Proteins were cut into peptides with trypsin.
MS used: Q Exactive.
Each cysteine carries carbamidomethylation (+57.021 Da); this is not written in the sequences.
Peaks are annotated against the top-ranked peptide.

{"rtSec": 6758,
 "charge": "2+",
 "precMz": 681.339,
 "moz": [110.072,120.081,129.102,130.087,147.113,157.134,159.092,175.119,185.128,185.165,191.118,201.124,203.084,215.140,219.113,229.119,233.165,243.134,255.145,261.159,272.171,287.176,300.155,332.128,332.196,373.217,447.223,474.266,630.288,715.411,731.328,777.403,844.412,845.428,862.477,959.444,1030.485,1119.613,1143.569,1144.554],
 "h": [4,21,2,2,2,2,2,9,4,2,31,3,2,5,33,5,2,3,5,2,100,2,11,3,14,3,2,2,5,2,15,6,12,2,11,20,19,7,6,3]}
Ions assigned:
y1	175.12
y2	272.17
y5	630.29
y6	731.33
y7	844.41
y8	959.44
y9	1030.49
y10	1143.57
b2	219.11
b3	332.20
y2-NH3	255.15
a2	191.12
internal LA-CO	157.13
internal LA	185.13
internal DL-CO	201.12
internal LT	215.14
internal DL	229.12
internal FL-CO	233.17
internal FL	261.16
internal LAD	300.16
internal FLAD	447.22
F immonium	120.08
Peptide: AFLADLTENDPR
Posterior probability: 0.99
Theoretical neutral mass: 1360.6623 Da
Share of listed intensity explained: 85%
Cleavages seen: 8 of 11
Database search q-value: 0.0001
Order taken from the database: A1-F2, E8-D10